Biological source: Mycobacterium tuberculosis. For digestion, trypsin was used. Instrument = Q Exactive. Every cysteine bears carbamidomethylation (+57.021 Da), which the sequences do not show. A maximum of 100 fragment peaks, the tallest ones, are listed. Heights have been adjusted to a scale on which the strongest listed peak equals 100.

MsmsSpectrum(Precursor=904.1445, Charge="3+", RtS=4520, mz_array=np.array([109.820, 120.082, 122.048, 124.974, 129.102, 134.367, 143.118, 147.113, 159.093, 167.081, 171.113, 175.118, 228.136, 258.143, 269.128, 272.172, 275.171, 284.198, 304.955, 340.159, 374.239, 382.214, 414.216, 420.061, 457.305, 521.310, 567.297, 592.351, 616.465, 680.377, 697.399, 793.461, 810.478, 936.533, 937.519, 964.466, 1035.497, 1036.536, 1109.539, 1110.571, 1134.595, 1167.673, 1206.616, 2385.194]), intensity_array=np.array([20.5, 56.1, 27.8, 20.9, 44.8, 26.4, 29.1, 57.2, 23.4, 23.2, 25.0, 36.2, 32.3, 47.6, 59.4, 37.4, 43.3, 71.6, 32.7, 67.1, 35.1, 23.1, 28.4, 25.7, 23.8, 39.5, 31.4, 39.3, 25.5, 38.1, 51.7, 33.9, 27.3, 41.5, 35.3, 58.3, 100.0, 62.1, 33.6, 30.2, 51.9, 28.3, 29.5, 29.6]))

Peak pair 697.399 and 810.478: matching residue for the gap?
The match is leucine or isoleucine (L/I): gap 113.079, residue mass 113.084.

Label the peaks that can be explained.
147.113 y1
275.171 y2
374.239 y3
521.310 y4
592.351 y5
964.466 y8
1035.497 y9
1134.595 y10
171.113 b2
284.198 b3
697.399 b6
810.478 b7
129.102 y1-H2O
258.143 y2-NH3
680.377 b6-NH3
793.461 b7-NH3
143.118 a2
228.136 int IN
340.159 int PGNA
414.216 int INW
120.082 imm. F
159.093 imm. W

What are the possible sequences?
{"IGLINWLIQDPGNAAVADEQAFVQK": 0.99}

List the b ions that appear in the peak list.
b2, b3, b6 and b7.